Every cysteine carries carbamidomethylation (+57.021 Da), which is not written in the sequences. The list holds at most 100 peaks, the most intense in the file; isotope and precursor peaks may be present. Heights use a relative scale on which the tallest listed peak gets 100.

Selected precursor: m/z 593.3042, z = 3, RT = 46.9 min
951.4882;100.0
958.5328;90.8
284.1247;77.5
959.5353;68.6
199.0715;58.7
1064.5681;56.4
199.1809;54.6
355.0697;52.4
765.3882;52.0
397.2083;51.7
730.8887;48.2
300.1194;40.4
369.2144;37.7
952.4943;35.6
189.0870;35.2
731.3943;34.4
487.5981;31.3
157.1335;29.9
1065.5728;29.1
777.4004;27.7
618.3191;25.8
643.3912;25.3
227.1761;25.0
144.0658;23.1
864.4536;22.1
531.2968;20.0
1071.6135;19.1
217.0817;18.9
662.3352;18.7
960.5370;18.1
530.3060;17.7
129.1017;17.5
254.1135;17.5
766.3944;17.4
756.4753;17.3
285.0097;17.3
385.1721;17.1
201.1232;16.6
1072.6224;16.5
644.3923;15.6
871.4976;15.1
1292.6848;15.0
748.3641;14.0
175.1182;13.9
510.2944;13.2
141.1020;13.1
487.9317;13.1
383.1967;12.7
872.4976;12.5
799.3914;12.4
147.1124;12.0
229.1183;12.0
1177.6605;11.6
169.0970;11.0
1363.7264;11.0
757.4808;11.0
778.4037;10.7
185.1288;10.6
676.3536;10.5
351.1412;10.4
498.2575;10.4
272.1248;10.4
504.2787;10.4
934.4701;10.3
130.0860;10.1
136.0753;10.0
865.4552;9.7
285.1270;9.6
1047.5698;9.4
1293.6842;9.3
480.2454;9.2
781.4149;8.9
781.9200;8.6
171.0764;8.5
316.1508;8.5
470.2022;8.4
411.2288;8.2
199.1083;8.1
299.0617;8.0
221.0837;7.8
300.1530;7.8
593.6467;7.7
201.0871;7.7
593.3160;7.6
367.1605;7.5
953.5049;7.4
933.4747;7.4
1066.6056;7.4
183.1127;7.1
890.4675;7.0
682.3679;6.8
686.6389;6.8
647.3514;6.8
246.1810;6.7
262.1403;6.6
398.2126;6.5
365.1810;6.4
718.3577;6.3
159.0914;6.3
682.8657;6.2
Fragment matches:
m/z 147.1124: y1 +K
m/z 262.1403: y2 +D
m/z 504.2787: y4 +NK
m/z 618.3191: y5 +N
m/z 765.3882: y6 +F
m/z 383.1967: y6^2+
m/z 864.4536: y7 +V
m/z 951.4882: y8 +S
m/z 1064.5681: y9 +I
m/z 1177.6605: y10 +I
m/z 1292.6848: y11 +D
m/z 1363.7264: y12 +A
m/z 682.3679: y12^2+
m/z 730.8887: y13^2+ +P
m/z 487.5981: y13^3+
m/z 781.4149: y14^2+ +T
m/z 217.0817: b2 +DT
m/z 129.1017: y1-18
m/z 130.0860: y1-17
m/z 748.3641: y6-17
m/z 933.4747: y8-18
m/z 934.4701: y8-17
m/z 199.0715: b2-18
m/z 300.1194: b3-18
m/z 189.0870: a2
m/z 284.1247: internal PAD
m/z 300.1530: internal TTP
m/z 385.1721: internal TPAD
m/z 397.2083: internal PADI
m/z 510.2944: internal PADII
m/z 285.1270: internal PAD isotope
m/z 398.2126: internal PADI isotope
m/z 487.9317: y13^3+ isotope
m/z 682.8657: y12^2+ isotope
m/z 731.3943: y13^2+ isotope
m/z 766.3944: y6 isotope
m/z 781.9200: y14^2+ isotope
m/z 865.4552: y7 isotope
m/z 952.4943: y8 isotope
m/z 953.5049: y8 2nd isotope
m/z 1065.5728: y9 isotope
m/z 1293.6842: y11 isotope
Sequences that fit:
* DTTPADIISVFNNKDK 0.99
Modified residues: none
Calculated monoisotopic mass: 1776.8894 Da
Error: +0.8 ppm
Matched intensity: 51%
Bonds covered: 13 of 15
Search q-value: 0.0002
Protein: Pyruvate:ferredoxin oxidoreductase (nifJ, B0MBA7)
Position in protein: 369-384
Order not shown by the fragments: D1-T2, N13-K14

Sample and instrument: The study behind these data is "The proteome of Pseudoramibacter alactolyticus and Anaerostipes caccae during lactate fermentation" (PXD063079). Species in the dataset: Anaerostipes caccae and Pseudoramibacter alactolyticus. Conditions of this sample: material: cells; time: mid-exponential phase. For digestion, trypsin was used. Spectra from Q Exactive, fragmentation method HCD.